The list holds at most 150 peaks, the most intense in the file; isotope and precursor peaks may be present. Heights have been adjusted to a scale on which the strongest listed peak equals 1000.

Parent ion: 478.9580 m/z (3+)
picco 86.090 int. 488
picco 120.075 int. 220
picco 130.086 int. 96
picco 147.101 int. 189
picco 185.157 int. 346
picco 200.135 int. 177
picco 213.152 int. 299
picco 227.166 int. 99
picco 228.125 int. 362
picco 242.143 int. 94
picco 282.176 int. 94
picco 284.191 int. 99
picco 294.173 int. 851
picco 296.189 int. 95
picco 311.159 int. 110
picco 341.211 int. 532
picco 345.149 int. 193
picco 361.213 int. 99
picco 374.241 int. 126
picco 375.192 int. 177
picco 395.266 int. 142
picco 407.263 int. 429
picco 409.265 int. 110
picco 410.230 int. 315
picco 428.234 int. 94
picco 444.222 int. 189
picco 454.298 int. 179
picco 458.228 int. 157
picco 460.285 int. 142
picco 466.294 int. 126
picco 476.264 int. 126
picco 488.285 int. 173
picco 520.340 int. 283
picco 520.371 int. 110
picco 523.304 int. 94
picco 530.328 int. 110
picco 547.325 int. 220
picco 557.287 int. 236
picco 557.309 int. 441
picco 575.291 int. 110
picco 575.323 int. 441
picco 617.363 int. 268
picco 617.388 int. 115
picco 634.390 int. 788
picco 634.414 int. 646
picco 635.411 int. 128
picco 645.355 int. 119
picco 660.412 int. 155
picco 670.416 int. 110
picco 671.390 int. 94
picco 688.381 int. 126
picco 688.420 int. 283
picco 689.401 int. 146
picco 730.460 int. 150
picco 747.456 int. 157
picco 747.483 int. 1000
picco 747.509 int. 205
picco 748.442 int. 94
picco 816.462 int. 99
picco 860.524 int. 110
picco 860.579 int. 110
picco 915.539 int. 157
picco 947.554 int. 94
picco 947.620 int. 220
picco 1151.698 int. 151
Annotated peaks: 130.086: y1-NH3, 374.241: y6(2+), 407.263: y3, 488.285: b5, 520.340: y4, 547.325: a6, 557.309: b6-H2O, 575.323: b6, 617.363: y5-NH3, 634.390: y5, 730.460: y6-NH3, 747.483: y6, 915.539: b9, 1151.698: y10
Leading candidate: VIAGFSLLNLLFK (very high, 99%)
Chemical formula: C71H115N15O16
Monoisotopic mass: 1433.8646 Da
Mass error: -8.7 ppm
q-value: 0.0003
Species: Homo sapiens
Precursor neutral mass: 1433.852 Da
Order taken from the database: V1-A3, G4-F5, L11-K13

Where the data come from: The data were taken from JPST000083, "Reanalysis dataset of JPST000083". The sample analysed here came from Homo sapiens. Enzyme: trypsin. Run on TripleTOF 5600.